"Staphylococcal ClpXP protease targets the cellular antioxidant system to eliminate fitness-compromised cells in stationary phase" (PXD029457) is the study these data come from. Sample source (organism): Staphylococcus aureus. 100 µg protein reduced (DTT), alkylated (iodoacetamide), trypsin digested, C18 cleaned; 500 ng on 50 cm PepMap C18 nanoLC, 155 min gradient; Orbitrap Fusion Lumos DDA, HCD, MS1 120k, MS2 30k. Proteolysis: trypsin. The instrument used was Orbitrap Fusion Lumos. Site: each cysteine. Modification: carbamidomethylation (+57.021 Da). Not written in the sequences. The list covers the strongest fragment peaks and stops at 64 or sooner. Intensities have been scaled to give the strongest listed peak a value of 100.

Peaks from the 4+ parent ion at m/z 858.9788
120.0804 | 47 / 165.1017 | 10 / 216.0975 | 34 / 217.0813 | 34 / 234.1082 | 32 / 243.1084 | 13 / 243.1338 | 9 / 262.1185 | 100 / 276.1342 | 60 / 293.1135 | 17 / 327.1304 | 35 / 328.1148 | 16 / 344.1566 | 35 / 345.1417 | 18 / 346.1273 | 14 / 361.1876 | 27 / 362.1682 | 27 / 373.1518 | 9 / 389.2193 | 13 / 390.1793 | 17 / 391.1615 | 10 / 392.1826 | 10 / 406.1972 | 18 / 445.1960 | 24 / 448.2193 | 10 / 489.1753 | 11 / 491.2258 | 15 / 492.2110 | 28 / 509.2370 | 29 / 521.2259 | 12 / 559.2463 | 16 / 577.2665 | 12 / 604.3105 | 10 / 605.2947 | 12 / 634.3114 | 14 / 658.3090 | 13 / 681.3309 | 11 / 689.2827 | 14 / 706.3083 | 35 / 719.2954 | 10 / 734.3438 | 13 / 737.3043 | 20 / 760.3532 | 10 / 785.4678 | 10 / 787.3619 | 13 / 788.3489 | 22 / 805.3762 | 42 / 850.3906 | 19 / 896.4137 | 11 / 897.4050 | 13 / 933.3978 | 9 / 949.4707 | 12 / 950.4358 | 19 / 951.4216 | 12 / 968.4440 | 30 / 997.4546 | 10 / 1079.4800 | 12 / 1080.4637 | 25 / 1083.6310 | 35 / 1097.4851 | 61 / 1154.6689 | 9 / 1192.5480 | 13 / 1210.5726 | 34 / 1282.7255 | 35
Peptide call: not identified
Observed mass: 3431.886 Da